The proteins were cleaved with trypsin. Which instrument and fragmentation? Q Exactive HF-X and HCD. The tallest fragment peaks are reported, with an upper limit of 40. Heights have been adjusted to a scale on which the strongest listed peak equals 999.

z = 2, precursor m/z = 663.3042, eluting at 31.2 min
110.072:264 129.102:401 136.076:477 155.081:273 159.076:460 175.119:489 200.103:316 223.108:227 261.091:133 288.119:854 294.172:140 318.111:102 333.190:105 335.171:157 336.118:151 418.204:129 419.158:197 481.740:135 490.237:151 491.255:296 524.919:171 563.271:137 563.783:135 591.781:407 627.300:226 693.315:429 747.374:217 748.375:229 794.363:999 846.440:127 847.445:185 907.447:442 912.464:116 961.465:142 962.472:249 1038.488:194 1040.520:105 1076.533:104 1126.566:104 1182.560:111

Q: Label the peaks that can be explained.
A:
  175.119 y1
  333.190 y3
  491.255 y5
  693.315 y7
  794.363 y8
  907.447 y9
  1038.488 y10
  159.076 b2
  288.119 b3
  419.158 b4
  261.091 internal EM
  318.111 internal GEM

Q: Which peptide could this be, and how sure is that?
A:
- TGEMLTSDSASAR, probability 0.99

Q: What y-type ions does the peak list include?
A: y1, y3, y5, y7, y8, y9 and y10.